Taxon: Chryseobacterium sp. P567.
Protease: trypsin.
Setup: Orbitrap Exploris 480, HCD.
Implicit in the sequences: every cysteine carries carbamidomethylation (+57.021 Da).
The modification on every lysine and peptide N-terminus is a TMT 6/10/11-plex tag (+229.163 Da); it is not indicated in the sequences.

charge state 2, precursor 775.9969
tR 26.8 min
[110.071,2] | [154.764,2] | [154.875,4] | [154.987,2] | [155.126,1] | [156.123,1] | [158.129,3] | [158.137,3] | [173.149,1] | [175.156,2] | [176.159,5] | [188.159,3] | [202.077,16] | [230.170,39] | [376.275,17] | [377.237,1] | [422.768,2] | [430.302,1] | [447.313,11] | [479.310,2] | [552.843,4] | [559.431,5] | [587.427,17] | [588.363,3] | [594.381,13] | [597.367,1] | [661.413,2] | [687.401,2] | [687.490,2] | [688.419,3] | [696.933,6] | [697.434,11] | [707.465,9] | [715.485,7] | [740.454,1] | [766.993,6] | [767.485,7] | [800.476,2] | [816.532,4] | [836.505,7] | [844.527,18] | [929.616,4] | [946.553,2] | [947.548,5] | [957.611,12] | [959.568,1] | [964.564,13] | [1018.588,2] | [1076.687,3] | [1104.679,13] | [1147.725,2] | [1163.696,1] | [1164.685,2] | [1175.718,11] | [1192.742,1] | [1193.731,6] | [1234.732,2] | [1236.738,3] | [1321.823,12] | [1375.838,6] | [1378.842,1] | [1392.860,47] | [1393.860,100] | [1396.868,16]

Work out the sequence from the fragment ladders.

The precursor's neutral mass is 1549.979 Da, given m/z 775.9969 and charge 2+.

y ions in order from the C-terminus, measured from water plus a proton (19.018):
y1 376.275: +357.257 = K(+229.16)
y2 447.313: +71.038 = A
y3 594.381: +147.068 = F
y4 707.465: +113.084 = L/I
y5 836.505: +129.040 = E
y6 964.564: +128.059 = Q
Taking the last y ion from MH+ leaves 586.42 = K(+229.16) with the terminal +229.16

b series, N-terminal residue first, counted from a proton (1.007):
b1 587.427: +586.420 = K(+229.16) with the terminal +229.16
b2 715.485: +128.058 = Q
b3 844.527: +129.042 = E
b4 957.611: +113.084 = L/I
b5 1104.679: +147.068 = F
b6 1175.718: +71.039 = A
Last b ion to whole peptide (MH+, less water): 357.26 = K(+229.16)

With a calculated mass of 1549.980 Da, KQEIFAK is the matched peptide. Note that the steps do not separate L from I.

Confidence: 99%
Fragment assignments: 376.275 is y1 +K; 447.313 is y2 +A; 594.381 is y3 +F; 707.465 is y4 +I; 836.505 is y5 +E; 964.564 is y6 +Q; 587.427 is b1 +K; 715.485 is b2 +Q; 844.527 is b3 +E; 957.611 is b4 +I; 479.310 is b4^2+; 1104.679 is b5 +F; 552.843 is b5^2+; 1175.718 is b6 +A; 588.363 is b6^2+; 946.553 is y6-H2O; 559.431 is a1; 687.490 is a2; 816.532 is a3; 929.616 is a4; 1076.687 is a5; 1147.725 is a6; 766.993 is precursor-H2O^2+; 767.485 is precursor-NH3^2+; 230.170 is cleaved tag